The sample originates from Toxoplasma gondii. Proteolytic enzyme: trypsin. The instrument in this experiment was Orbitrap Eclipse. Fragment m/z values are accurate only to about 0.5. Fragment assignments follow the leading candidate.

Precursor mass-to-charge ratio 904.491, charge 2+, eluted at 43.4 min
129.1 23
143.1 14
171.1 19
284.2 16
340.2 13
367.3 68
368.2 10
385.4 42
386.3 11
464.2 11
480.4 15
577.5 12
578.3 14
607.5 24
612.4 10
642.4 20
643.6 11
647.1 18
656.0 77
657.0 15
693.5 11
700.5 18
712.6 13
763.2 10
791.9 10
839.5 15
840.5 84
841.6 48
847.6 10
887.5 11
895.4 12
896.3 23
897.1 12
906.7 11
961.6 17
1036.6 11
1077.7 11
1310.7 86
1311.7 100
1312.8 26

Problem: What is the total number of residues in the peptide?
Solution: Residue count: 16.

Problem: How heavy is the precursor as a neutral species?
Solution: M = (m/z − 1.00728) × 2 = 1806.967 Da.

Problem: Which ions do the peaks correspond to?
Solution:
129.1	y1-H2O
143.1	a2
171.1	b2
284.2	b3
367.3	b4-H2O
368.2	b4-H2O isotope
385.4	b4
480.4	b5-H2O
577.5	b6-H2O
607.5	y10++
647.1	y11-H2O++
656.0	y11++
700.5	y6
712.6	y12++
763.2	y13++
847.6	y7 or b8
895.4	prec-H2O++
961.6	y8 or b9
1310.7	y11

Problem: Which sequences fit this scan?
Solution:
* AVLTIPHDNFPEAQKK, probability 0.99

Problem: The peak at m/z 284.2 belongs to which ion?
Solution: The peak at m/z 284.2 is the ion b3, which here means the first 3 residues (AVL), charge 1+.

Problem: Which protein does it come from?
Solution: SAG-related sequence SRS51 (SRS51, S8ESH7), residues 405 to 420.

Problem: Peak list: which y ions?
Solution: y6, y10, y11, y12 and y13.

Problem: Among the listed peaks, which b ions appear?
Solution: b2, b3 and b4.